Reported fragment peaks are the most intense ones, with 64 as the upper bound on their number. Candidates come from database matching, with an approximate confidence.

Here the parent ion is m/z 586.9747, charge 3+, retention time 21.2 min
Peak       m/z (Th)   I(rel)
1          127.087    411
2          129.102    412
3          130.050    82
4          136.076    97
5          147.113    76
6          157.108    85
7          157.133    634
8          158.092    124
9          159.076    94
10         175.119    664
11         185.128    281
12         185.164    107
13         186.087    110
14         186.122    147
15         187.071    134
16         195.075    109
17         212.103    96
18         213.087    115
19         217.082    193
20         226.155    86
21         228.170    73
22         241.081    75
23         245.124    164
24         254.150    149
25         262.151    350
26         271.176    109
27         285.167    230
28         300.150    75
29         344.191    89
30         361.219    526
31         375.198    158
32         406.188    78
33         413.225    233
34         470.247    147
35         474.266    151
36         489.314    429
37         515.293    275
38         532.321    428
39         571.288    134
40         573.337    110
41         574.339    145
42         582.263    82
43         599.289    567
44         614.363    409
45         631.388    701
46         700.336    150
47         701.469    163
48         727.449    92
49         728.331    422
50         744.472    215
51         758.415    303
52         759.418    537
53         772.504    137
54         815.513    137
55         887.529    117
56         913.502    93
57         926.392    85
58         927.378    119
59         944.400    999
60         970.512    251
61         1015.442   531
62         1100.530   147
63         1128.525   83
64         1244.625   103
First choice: RQQGEETDAIVK[+43.0058]VSR, probability 90%
Molecular formula: C71H123N25O27 | Order taken from the database: R1-Q2, T7-D8
Ions assigned: 175.12: y1, 262.15: y2, 361.22: y3, 532.32: y4, 631.39: y5, 744.47: y6, 815.51: y7, 285.17: b2, 413.23: b3, 470.25: b4, 599.29: b5, 300.15: b5++, 728.33: b6, 944.40: b8, 1015.44: b9, 1128.53: b10, 157.11: y1-H2O, 158.09: y1-NH3, 245.12: y2-NH3, 344.19: y3-NH3, 515.29: y4-NH3, 614.36: y5-NH3, 727.45: y6-NH3, 913.50: y8-NH3, 582.26: b5-NH3, 406.19: b7-H2O++, 926.39: b8-H2O, 927.38: b8-NH3, 700.34: a6, 1100.53: a10, 157.13: int. AI-CO, 159.08: int. GE-CO, 185.13: int. AI, 186.09: int. QG, 187.07: int. GE, 217.08: int. TD, 271.18: int. VK[+43.0058]

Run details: Protein cleavage by trypsin. Spectra were acquired by HCD fragmentation.